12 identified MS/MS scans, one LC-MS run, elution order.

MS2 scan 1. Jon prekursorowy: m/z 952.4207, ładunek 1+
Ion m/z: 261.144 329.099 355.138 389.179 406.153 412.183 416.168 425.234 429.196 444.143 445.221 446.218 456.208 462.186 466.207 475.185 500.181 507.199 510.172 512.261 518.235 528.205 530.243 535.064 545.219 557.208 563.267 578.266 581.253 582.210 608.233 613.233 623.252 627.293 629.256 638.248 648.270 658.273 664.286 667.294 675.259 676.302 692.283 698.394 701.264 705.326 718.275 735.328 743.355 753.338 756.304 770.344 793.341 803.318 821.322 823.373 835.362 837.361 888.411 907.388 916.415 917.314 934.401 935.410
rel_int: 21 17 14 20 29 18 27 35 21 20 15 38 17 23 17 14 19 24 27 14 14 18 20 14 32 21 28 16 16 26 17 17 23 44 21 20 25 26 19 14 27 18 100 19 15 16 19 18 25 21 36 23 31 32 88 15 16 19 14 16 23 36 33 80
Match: FEETGQEL
Conf.: 0.99
Modifications: none
Bonds covered: 5 of 7
Protein: ADP-ribosylation factor-like protein 3 (ARL3, P36405)
Annotation:
  261.144 y2
  446.218 y4
  676.302 y6
  406.153 b3
  507.199 b4
  692.283 b6
  821.322 b7
  429.196 y4-NH3
  530.243 y5-NH3
  675.259 b6-NH3
  803.318 b7-H2O
  664.286 a6
  934.401 precursor-H2O
  935.410 precursor-NH3
  416.168 int. ETGQ

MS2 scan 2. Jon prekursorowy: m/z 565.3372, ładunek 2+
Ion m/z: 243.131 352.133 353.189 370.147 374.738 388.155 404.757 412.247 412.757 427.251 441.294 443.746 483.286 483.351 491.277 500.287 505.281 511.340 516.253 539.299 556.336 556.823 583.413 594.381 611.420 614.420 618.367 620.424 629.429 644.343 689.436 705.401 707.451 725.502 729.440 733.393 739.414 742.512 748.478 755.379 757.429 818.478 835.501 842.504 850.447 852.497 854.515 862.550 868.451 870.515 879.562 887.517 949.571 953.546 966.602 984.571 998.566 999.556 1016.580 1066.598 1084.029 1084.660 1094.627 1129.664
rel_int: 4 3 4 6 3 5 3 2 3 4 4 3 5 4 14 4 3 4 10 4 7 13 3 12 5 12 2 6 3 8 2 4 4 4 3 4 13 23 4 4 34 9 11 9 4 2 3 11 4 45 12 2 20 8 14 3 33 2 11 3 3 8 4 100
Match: YSHKKILQL
Conf.: 0.99
Modifications: none
Bonds covered: 8 of 8
Protein: Phosphatidylinositol 3,4,5-trisphosphate 5-phosphatase 1 (INPP5D, Q92835)
Annotation:
  614.420 y5
  742.512 y6
  879.562 y7
  966.602 y8
  388.155 b3
  516.253 b4
  644.343 b5
  757.429 b6
  870.515 b7
  998.566 b8
  243.131 y2-NH3
  862.550 y7-NH3
  949.571 y8-NH3
  370.147 b3-H2O
  739.414 b6-H2O
  852.497 b7-H2O
  427.251 b7-NH3²⁺
  491.277 b8-NH3²⁺
  729.440 a6
  556.336 precursor-H2O²⁺
  556.823 precursor-NH3²⁺
  1129.664 precursor
  353.189 int. SHK
  999.556 b8 iso1

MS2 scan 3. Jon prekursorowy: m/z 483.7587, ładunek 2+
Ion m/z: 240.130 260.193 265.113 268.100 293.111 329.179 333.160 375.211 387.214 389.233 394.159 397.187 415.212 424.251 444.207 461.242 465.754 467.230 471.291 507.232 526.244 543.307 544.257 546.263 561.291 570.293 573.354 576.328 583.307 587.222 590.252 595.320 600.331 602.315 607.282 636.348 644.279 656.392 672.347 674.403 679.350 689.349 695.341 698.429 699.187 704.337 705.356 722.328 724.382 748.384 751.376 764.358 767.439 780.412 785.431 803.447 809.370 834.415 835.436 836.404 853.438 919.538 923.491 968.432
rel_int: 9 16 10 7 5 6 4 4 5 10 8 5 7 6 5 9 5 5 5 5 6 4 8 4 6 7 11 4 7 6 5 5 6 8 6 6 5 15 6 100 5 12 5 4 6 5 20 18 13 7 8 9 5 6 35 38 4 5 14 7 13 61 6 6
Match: YETIAEKL
Conf.: 0.99
Modifications: none
Bonds covered: 6 of 7
Protein: Sorting nexin-9 (SNX9, Q9Y5X1)
Annotation:
  260.193 y2
  389.233 y3
  573.354 y5
  674.403 y6
  803.447 y7
  293.111 b2
  394.159 b3
  507.232 b4
  656.392 y6-H2O
  785.431 y7-H2O
  265.113 a2
  329.179 int. AEK
  415.212 int. ETIA

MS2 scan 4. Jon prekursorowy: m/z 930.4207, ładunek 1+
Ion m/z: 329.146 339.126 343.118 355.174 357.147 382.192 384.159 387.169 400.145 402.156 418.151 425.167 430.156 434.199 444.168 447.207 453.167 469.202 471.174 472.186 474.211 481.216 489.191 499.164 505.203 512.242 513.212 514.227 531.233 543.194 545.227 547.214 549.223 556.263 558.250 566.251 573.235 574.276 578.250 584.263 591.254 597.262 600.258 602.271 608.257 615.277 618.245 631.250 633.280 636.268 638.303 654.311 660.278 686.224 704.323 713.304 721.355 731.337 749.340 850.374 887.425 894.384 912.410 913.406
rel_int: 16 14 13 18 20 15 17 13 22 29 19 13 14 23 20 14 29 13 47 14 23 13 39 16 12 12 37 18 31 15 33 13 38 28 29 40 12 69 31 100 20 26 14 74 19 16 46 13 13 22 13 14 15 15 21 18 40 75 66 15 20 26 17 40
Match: LSDGTGAFY
Conf.: 0.95
Modifications: none
Bonds covered: 6 of 8
Protein: Myomegalin (PDE4DIP, Q5VU43)
Annotation:
  329.146 y2
  558.250 y5
  615.277 y6
  474.211 b5
  531.233 b6
  602.271 b7
  749.340 b8
  597.262 y6-H2O
  584.263 b7-H2O
  731.337 b8-H2O
  574.276 a7
  912.410 precursor-H2O

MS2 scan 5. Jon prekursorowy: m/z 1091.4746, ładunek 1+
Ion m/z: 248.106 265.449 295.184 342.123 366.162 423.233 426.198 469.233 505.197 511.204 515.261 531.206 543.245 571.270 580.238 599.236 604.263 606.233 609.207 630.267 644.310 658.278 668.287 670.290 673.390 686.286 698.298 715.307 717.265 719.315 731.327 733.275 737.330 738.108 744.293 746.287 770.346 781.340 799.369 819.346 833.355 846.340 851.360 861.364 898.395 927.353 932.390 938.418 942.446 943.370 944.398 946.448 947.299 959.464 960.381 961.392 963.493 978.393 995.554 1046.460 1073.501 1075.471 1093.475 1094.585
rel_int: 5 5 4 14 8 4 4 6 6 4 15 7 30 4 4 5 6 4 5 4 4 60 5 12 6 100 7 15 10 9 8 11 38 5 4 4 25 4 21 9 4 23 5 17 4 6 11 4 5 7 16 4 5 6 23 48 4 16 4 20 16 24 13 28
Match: YEIHDGMNL
Conf.: 0.99
Modifications: none
Bonds covered: 7 of 8
Protein: Ubiquitin-like protein 5 (UBL5, Q9BZL1)
Annotation:
  686.286 y6
  799.369 y7
  543.245 b4
  658.278 b5
  715.307 b6
  846.340 b7
  960.381 b8
  515.261 a4
  932.390 a8

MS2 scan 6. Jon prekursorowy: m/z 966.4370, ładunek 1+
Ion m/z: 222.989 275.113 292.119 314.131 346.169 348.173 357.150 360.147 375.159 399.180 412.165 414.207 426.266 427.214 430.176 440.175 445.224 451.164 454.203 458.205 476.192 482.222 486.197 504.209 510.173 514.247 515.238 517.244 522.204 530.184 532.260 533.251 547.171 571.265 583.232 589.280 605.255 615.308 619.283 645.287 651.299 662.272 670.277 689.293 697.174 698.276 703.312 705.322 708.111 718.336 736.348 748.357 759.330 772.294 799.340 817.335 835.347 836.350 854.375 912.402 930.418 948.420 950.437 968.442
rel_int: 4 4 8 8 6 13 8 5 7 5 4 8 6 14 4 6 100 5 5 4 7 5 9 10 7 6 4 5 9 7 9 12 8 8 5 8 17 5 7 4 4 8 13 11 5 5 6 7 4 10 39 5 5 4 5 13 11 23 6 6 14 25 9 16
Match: TEFGSPSEL
Conf.: 0.99
Modifications: none
Bonds covered: 6 of 8
Protein: Telomerase Cajal body protein 1 (WRAP53, Q9BUR4)
Annotation:
  348.173 y3
  445.224 y4
  532.260 y5
  589.280 y6
  736.348 y7
  522.204 b5
  619.283 b6
  835.347 b8
  427.214 y4-H2O
  514.247 y5-H2O
  571.265 y6-H2O
  718.336 y7-H2O
  504.209 b5-H2O
  817.335 b8-H2O
  948.420 precursor-H2O
  314.131 int. PSE

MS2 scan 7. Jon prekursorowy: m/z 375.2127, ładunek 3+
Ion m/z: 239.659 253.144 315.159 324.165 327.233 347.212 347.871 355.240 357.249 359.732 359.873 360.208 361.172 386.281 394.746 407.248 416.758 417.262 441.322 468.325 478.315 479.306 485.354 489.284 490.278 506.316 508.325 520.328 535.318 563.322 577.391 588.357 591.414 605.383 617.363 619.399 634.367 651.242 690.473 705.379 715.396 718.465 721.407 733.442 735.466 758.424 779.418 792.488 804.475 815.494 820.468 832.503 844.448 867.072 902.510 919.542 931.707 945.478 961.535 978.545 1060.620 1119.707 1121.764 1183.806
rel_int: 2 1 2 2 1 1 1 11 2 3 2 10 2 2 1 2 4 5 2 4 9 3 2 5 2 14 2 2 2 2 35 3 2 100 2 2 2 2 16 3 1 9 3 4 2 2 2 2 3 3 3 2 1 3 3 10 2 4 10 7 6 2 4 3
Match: VVRLHINSW
Conf.: 0.99
Modifications: none
Bonds covered: 6 of 8
Protein: GATOR1 complex protein NPRL3 (NPRL3, Q12980)
Annotation:
  355.240 b3
  468.325 b4
  605.383 b5
  718.465 b6
  359.732 b6²⁺
  832.503 b7
  416.758 b7²⁺
  919.542 b8
  588.357 b5-NH3
  815.494 b7-NH3
  902.510 b8-NH3
  577.391 a5
  690.473 a6
  315.159 int. INS
  407.248 int. RLH
  506.316 int. VRLH
  520.328 int. RLHI

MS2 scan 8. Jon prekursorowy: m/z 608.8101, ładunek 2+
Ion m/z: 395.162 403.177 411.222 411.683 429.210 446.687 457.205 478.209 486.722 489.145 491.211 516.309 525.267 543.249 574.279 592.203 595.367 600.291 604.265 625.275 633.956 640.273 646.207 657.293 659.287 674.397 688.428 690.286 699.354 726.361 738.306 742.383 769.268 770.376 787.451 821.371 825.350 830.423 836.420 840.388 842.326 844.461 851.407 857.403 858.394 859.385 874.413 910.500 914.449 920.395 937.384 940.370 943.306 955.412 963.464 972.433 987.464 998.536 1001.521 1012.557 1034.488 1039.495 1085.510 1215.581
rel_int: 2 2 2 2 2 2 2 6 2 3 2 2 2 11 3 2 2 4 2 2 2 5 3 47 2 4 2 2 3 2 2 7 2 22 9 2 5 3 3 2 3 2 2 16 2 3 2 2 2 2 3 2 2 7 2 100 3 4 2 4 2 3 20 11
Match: REEQNLSDLL
Conf.: 0.99
Modifications: none
Bonds covered: 6 of 9
Protein: Survival motor neuron protein (SMN1, Q16637)
Annotation:
  543.249 b4
  657.293 b5
  770.376 b6
  857.403 b7
  429.210 b7²⁺
  972.433 b8
  486.722 b8²⁺
  1085.510 b9
  914.449 y8-NH3
  640.273 b5-NH3
  840.388 b7-NH3
  955.412 b8-NH3
  478.209 b8-NH3²⁺
  742.383 a6
  600.291 precursor-NH3²⁺
  858.394 b7 iso1

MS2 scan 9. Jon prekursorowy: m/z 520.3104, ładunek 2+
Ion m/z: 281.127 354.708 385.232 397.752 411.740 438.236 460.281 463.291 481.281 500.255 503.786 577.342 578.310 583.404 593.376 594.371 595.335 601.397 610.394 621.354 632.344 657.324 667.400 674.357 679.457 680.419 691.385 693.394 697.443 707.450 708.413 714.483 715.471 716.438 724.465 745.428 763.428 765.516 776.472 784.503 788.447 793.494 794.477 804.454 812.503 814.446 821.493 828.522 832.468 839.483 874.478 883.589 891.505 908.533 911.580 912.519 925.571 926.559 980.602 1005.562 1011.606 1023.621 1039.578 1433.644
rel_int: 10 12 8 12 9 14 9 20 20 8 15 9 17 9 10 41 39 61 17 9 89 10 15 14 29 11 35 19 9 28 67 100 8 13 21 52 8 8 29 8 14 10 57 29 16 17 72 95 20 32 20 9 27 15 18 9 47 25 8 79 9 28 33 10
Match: NPNLRIISL
Conf.: 0.99
Modifications: none
Bonds covered: 8 of 8
Protein: Cyclic GMP-AMP phosphodiesterase SMPDL3A (SMPDL3A, Q92484)
Annotation:
  601.397 y5
  714.483 y6
  828.522 y7
  925.571 y8
  463.291 y8²⁺
  595.335 b5
  708.413 b6
  354.708 b6²⁺
  821.493 b7
  908.533 b8
  691.385 b6-NH3
  891.505 b8-NH3
  680.419 a6
  793.494 a7
  481.281 int. PNLR
  594.371 int. PNLRI
  707.450 int. PNLRII
  926.559 y8 iso1

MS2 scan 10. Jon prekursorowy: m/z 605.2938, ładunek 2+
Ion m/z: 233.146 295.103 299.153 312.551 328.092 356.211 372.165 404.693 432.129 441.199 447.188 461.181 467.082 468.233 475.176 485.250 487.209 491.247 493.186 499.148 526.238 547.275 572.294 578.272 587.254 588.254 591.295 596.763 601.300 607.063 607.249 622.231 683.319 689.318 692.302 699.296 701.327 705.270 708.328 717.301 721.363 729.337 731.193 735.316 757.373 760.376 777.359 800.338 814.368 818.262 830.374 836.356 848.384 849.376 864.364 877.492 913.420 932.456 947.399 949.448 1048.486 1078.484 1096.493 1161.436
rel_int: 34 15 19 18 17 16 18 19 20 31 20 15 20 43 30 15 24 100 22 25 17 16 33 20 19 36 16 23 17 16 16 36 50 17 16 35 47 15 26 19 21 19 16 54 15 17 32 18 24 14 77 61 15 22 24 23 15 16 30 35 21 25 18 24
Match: IEIEDTFETL
Conf.: 0.99
Modifications: none
Bonds covered: 7 of 9
Protein: Transforming growth factor-beta-induced protein ig-h3 (TGFBI, Q15582)
Annotation:
  233.146 y2
  1096.493 y9
  356.211 b3
  485.250 b4
  701.327 b6
  848.384 b7
  1078.484 b9
  491.247 y4-H2O
  836.356 y7-H2O
  949.448 y8-H2O
  683.319 b6-H2O
  830.374 b7-H2O
  596.763 precursor-NH3²⁺
  372.165 int. EIE
  493.186 int. EDTF

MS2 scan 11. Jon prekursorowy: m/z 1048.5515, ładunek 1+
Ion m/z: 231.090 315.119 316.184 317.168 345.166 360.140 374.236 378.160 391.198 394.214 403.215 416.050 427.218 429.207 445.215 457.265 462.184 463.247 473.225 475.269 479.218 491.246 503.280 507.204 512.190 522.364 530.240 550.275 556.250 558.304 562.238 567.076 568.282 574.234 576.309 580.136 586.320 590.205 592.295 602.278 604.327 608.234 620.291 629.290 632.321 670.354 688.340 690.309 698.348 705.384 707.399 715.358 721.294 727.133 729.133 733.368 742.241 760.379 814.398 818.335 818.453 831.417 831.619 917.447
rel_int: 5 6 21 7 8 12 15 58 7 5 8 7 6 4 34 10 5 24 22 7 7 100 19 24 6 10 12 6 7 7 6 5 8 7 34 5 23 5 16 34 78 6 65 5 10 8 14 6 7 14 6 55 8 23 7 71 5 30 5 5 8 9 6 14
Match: TEFLIEPSL
Conf.: 0.99
Modifications: none
Bonds covered: 6 of 8
Protein: Zinc finger protein Rlf (RLF, Q13129)
Annotation:
  316.184 y3
  445.215 y4
  558.304 y5
  818.453 y7
  231.090 b2
  378.160 b3
  491.246 b4
  604.327 b5
  733.368 b6
  917.447 b8
  427.218 y4-H2O
  473.225 b4-H2O
  586.320 b5-H2O
  715.358 b6-H2O
  463.247 a4
  374.236 int. FLI
  503.280 int. EFLI

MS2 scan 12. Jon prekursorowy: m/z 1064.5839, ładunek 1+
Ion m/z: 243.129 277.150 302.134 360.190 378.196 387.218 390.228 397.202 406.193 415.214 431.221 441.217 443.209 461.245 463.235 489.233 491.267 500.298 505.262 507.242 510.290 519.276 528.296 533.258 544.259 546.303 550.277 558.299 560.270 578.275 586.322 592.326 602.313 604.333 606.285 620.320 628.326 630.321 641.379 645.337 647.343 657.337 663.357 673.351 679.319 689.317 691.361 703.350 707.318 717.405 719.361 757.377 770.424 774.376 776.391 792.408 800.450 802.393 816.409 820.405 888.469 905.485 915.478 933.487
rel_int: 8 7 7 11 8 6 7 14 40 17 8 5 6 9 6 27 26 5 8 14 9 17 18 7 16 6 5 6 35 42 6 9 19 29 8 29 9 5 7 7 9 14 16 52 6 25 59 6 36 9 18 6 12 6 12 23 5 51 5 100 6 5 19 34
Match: LEYLTAEIL
Conf.: 0.99
Modifications: none
Bonds covered: 7 of 8
Annotation:
  546.303 y5
  243.129 b2
  406.193 b3
  519.276 b4
  620.320 b5
  691.361 b6
  820.405 b7
  933.487 b8
  528.296 y5-H2O
  641.379 y6-H2O
  602.313 b5-H2O
  673.351 b6-H2O
  802.393 b7-H2O
  915.478 b8-H2O
  378.196 a3
  592.326 a5
  663.357 a6
  792.408 a7
  905.485 a8
  277.150 int. YL
  302.134 int. TAE
  415.214 int. LTAE
  507.242 int. EYLT

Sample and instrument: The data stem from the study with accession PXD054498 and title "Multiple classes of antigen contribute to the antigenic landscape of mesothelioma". The sample is from Homo sapiens. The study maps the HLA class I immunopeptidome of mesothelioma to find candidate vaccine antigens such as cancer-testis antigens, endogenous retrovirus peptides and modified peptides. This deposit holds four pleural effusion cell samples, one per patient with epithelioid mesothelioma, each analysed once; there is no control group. Experimental condition: material: pleural effusion cells; clinical group: epithelioid malignant pleural mesothelioma; extract: HLA class I peptides (W6/32 immunoprecipitation). Prep note: protease digestion skipped. Instrument used: Bruker Daltonics timsTOF series.